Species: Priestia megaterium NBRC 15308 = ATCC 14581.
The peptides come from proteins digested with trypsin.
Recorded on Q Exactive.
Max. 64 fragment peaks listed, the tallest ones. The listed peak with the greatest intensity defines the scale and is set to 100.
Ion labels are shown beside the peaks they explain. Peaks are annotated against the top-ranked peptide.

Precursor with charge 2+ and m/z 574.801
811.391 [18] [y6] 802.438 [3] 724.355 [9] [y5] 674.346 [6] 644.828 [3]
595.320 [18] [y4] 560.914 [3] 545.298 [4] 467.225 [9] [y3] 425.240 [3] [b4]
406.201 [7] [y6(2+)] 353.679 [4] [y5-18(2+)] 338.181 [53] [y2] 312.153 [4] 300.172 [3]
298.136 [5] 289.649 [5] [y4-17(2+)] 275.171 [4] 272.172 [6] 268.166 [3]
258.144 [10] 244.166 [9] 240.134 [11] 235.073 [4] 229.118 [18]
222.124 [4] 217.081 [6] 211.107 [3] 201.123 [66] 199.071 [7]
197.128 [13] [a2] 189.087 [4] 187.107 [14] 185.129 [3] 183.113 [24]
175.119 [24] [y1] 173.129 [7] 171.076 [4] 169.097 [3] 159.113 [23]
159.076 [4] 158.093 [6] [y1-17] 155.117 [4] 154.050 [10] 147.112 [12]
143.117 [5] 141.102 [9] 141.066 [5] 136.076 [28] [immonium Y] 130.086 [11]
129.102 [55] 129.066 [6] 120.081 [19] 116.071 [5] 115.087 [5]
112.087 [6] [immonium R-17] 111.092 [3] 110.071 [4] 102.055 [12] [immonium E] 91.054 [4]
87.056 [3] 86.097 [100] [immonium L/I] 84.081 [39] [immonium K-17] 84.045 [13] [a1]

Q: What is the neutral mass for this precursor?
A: The value is 1147.587 Da, the product of (m/z − 1.00728) and 2.

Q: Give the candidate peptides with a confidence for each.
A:
#1 [Gln->pyro-Glu]-QLLSEKEYR: 0.99

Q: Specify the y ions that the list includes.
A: y1, y2, y3, y4, y5 and y6.

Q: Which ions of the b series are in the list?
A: b4.